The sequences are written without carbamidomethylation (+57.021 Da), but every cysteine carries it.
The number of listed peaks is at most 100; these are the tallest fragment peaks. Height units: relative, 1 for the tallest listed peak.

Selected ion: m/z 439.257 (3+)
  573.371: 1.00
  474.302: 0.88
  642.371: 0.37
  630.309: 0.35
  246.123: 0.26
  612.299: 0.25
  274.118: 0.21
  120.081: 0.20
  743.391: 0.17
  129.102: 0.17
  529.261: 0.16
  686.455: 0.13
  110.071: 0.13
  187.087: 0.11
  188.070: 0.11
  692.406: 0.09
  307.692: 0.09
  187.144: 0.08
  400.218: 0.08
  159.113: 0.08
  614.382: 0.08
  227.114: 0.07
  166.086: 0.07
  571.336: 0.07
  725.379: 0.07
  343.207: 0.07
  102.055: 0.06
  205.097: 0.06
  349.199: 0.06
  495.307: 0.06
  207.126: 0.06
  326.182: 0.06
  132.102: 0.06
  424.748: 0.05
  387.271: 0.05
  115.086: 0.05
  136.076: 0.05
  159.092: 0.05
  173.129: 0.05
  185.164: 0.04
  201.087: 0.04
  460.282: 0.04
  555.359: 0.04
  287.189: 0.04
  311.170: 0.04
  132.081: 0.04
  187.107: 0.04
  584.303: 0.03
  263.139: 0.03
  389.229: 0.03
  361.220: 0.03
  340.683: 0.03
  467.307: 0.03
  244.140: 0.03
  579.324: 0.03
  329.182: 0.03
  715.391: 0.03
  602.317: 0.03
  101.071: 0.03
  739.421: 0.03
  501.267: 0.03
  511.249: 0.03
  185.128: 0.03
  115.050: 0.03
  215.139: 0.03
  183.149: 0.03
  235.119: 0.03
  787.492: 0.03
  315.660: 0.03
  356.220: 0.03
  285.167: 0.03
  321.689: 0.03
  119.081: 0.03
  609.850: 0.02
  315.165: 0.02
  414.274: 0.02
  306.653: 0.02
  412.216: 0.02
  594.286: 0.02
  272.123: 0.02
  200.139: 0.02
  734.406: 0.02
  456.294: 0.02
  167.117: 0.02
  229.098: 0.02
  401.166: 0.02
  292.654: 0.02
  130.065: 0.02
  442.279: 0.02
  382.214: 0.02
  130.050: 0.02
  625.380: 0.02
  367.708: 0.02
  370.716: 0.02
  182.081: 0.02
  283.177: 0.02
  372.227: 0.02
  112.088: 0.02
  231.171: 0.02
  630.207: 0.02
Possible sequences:
- KAEAETLVSRVL (firm)
Chemical formula: C57H102N16O19
Bonds covered: 10 of 11
Species: Homo sapiens
Residues the ladder does not order: K1-A2
Labelled peaks:
y1 +L 132.102
y2 +V 231.171
y3 +R 387.271
y4 +S 474.302
y5 +V 573.371
y5^2 287.189
y6 +L 686.455
b2 +KA 200.139
b3 +E 329.182
b4 +A 400.218
b5 +E 529.261
b6 +T 630.309
b6^2 315.660
b7 +L 743.391
y4-H2O 456.294
y5-H2O 555.359
b3-H2O 311.170
b5-H2O 511.249
b6-H2O 612.299
b6-H2O^2 306.653
b7-H2O 725.379
a4 372.227
a5 501.267
a6 602.317
internal VS-CO 159.113
internal VS 187.107
internal TL-CO 187.144
internal AE 201.087
internal TL 215.139
internal SR 244.140
internal AEA 272.123
internal VSR 343.207
internal AEAE 401.166
internal VSRV 442.279
imm. E 102.055
imm. R-NH3 112.088

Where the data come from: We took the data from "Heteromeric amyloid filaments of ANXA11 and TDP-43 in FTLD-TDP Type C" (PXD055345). This one is from Homo sapiens. Sample details: material: prefrontal cortex, sarkosyl-insoluble filament extract; clinical group: FTLD-TDP type C; extract: sarkosyl-insoluble, chymotrypsin digest; fraction: 2. Cleavage enzyme: chymotrypsin. Acquisition: HCD on Q Exactive Plus.